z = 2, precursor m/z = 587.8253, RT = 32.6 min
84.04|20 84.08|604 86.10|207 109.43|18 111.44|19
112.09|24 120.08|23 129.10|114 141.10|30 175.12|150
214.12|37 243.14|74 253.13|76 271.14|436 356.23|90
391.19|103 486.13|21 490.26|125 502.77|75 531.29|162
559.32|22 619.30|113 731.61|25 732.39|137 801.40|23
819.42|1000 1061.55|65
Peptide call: LK[GG]SLEVSER, 0.99
Calculated monoisotopic mass: 1173.6354 Da
Precursor mass error: +0.6 ppm
Share of listed intensity explained: 58%
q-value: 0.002
Source protein: cAMP-dependent protein kinase type II-beta regulatory subunit (Prkar2b, P31324)
Position in protein: 275-283
Protein's organism: Mus musculus
Order not shown by the fragments: S7-E8
Annotation:
* 84.04 = imm E-H2O
* 86.10 = imm L/I
* 112.09 = imm R-NH3
* 175.12 = y1
* 356.23 = b2
* 391.19 = y3
* 490.26 = y4
* 531.29 = y8^2+
* 619.30 = y5
* 732.39 = y6
* 801.40 = y7-H2O
* 819.42 = y7
* 1061.55 = y8

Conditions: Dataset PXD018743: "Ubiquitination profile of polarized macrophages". The biological source of the sample is Mus musculus. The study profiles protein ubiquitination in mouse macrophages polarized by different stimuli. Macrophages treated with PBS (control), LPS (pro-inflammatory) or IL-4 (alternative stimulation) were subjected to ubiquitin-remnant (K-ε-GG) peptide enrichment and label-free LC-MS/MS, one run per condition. The sample: material: macrophages; treatment: interleukin-4; extract: K-ε-GG ubiquitin remnant peptide enrichment. The proteins had been digested by trypsin. Instrument: Q Exactive (fragmentation by HCD).